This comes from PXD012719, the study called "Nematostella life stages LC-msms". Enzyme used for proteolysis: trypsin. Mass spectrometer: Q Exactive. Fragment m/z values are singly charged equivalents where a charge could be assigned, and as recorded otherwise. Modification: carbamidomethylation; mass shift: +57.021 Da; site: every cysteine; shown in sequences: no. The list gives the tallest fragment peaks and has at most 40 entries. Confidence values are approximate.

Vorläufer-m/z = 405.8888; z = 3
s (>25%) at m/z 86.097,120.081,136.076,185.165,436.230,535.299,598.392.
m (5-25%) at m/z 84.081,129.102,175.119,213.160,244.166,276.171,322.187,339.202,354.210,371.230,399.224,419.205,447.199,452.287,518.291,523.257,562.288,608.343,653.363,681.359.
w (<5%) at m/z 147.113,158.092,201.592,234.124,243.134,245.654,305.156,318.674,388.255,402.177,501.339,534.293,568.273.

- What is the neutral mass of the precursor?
  1214.645 Da, found by subtracting 1.00728 from the m/z and multiplying the difference by 3.

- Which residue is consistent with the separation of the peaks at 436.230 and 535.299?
  The gap amounts to 99.069; the matching residue is valine (V) at residue mass 99.068.

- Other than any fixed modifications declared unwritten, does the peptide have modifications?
  Nope.

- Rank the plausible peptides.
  {"FKELYVNFR": "99%"}

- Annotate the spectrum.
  [(84.081, "imm(K-NH3)"), (86.097, "imm(L/I)"), (120.081, "imm(F)"), (136.076, "imm(Y)"), (158.092, "y1-NH3"), (175.119, "y1"), (243.134, "EL internal"), (276.171, "b2"), (305.156, "y2-NH3"), (322.187, "y2"), (371.230, "KEL internal"), (419.205, "y3-NH3"), (436.230, "y3"), (518.291, "b4"), (534.293, "KELY internal"), (535.299, "y4"), (653.363, "a5"), (681.359, "b5")]

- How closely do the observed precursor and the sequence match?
  The calculated value is m/z 405.8889, and the resulting error is -0.2 ppm.

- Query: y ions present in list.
  y1, y2, y3 and y4.